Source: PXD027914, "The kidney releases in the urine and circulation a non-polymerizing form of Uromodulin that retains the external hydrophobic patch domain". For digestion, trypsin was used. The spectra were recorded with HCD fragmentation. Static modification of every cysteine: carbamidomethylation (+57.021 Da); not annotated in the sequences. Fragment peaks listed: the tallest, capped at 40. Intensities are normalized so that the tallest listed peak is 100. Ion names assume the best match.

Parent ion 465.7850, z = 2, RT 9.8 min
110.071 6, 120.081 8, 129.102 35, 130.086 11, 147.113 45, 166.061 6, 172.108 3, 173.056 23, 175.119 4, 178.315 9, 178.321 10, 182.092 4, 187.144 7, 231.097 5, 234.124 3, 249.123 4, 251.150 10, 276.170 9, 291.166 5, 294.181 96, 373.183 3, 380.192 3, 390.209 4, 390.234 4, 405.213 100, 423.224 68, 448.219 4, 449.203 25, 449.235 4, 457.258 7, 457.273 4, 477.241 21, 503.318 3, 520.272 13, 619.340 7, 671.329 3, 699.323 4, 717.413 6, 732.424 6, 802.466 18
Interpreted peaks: 147.113 (y(1)+), 291.166 (y(3)+), 390.234 (y(4)+), 503.318 (y(5)+), 802.466 (y(8)+), 129.102 (y(1)-H2O+), 130.086 (y(1)-NH3+), 457.273 (prec-NH3++)
Ranked matches: {"KGEILVGSK": "probable"}
Molecular formula: C41H75N11O13
Calculated monoisotopic mass: 929.5546 Da
Mass error: +0.9 ppm
Intensity explained: 21%
Bond coverage: 5 of 8
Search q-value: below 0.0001
Precursor neutral mass: 929.555 Da
Stretches of unproven order: G2-I4, G7-S8
Another precursor seems to contribute: QALVASTNK (2+), giving 449.235 (y(4)+), 520.272 (y(5)+), 619.340 (y(6)+), 732.424 (y(7)+)